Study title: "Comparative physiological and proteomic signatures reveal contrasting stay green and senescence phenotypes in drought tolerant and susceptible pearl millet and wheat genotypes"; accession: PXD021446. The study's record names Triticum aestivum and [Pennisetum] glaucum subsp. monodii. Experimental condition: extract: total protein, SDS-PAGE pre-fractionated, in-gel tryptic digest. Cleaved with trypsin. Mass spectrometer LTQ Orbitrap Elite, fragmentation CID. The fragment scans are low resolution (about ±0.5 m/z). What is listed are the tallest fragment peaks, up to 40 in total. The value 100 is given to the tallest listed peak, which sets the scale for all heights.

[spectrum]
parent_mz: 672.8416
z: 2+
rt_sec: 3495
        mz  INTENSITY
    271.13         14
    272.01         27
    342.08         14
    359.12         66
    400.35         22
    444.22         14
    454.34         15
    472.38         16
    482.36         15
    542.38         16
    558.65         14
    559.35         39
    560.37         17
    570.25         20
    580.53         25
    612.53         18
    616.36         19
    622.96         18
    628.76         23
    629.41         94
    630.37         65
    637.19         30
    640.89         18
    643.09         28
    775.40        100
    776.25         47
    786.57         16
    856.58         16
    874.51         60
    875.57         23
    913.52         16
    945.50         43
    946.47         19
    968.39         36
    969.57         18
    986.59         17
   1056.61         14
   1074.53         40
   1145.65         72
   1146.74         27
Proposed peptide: AQAEAVDTSISPR
Reliability: almost certain, 99%
Runners-up: nothing close
Mods: none
Calculated monoisotopic mass: 1343.6681 Da
Bonds covered: 8 of 12
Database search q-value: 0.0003
Protein match: Bifunctional aspartate aminotransferase and glutamate/aspartate-prephenate aminotransferase (A0A3B5Y345)
Protein positions: 48-60
Observed mass: 1343.669 Da
Stretches of unproven order: A1-Q2, D7-T8, S11-R13
Fragment ions:
  271.13 b3
  342.08 y3-NH3
  359.12 y3
  454.34 y4-H2O or b5-NH3
  472.38 y4
  542.38 y5-NH3 or a6
  559.35 y5
  560.37 y5 isotope
  570.25 b6
  775.40 y7
  776.25 y7 isotope
  874.51 y8
  875.57 y8 isotope
  945.50 y9
  946.47 y9 isotope
  968.39 b10-H2O
  969.57 b10-H2O isotope
  986.59 b10
  1056.61 y10-H2O or b11-NH3
  1074.53 y10
  1145.65 y11
  1146.74 y11 isotope